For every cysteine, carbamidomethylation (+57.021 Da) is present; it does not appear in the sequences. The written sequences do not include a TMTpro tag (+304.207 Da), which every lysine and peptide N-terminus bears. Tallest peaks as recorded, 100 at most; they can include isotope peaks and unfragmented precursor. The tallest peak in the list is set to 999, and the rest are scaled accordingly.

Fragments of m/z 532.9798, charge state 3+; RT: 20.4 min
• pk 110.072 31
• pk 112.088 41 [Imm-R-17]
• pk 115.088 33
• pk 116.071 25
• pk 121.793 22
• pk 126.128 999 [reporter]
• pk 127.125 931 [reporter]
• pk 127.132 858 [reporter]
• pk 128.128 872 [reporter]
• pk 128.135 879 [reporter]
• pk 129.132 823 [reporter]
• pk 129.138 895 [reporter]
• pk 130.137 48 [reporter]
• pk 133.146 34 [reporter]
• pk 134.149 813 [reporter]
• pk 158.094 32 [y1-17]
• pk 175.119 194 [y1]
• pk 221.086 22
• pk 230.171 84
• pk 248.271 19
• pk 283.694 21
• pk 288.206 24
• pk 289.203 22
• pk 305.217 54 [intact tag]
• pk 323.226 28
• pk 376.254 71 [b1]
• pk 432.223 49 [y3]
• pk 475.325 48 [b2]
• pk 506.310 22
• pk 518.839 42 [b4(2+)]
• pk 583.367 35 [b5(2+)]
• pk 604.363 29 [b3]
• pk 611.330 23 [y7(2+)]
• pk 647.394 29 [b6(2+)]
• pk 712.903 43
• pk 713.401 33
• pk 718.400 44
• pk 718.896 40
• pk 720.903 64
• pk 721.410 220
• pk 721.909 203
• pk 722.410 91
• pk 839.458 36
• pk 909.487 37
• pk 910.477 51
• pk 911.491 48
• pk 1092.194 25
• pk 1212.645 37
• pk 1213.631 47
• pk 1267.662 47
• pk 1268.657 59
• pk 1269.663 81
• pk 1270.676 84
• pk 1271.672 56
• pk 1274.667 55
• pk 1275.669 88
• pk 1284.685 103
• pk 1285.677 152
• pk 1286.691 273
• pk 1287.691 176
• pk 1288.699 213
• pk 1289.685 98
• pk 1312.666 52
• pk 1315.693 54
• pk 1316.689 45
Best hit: AVEKEQER - almost certain, 99%
Modified residues: only the fixed ones
Molecular formula: C56[13C]14H119N15[15N]4O22
Theoretical neutral mass: 1595.9128 Da
Matched intensity: 72%
Backbone bonds with an ion: 7 of 7
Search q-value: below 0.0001
Protein: Potassium/sodium hyperpolarization-activated cyclic nucleotide-gated channel 1 (Hcn1, O88704)
Location: 108-115
Taxon: Mus musculus
Observed mass: 1595.918 Da
Order taken from the database: none

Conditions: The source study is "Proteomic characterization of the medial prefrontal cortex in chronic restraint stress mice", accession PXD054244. Species: Mus musculus. Experimental condition: material: medial prefrontal cortex. The proteins underwent trypsin digestion. Spectrometer: Orbitrap Fusion Lumos.